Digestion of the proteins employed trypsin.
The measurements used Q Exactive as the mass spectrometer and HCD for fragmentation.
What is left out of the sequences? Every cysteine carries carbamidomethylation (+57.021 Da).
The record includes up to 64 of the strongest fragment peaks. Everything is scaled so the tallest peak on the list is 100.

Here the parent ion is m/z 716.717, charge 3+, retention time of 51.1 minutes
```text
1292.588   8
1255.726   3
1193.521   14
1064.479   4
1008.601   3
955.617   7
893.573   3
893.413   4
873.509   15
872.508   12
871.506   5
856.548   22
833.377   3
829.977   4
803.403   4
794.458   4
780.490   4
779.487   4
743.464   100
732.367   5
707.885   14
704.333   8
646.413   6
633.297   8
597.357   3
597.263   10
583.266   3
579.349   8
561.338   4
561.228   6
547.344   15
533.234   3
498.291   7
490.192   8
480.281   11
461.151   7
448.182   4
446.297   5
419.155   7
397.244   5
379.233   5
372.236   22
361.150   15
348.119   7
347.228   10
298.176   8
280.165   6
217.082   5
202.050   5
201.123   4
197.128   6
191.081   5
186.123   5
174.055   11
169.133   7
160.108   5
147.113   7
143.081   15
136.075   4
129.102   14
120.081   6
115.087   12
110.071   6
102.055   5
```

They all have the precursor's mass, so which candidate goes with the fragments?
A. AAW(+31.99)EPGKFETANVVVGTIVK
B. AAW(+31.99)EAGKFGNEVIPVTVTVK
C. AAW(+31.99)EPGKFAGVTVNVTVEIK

AAW(+31.99)EAGKFGNEVIPVTVTVK, option B.

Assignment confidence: very likely
Fragment matches: 147.113 [y1] | 347.228 [y3] | 446.297 [y4] | 547.344 [y5] | 646.413 [y6] | 743.464 [y7] | 372.236 [y7(2+)] | 856.548 [y8] | 955.617 [y9] | 1255.726 [y12] | 794.458 [y15(2+)] | 829.977 [y16(2+)] | 143.081 [b2] | 361.150 [b3] | 490.192 [b4] | 561.228 [b5] | 893.413 [b8] | 1064.479 [b10] | 1193.521 [b11] | 597.263 [b11(2+)] | 1292.588 [b12] | 129.102 [y1-H2O] | 115.087 [a2] | 533.234 [a5] | 169.133 [int PV-CO] | 186.123 [int GK] | 197.128 [int PV] | 201.123 [int VT] | 280.165 [int PVT-H2O] | 298.176 [int PVT] | 348.119 [int W(+31.99)E] | 397.244 [int PVTV] | 419.155 [int AW(+31.99)E] | 448.182 [int FGNE] | 498.291 [int PVTVT] | 597.357 [int PVTVTV] | 102.055 [immonium E] | 120.081 [immonium F]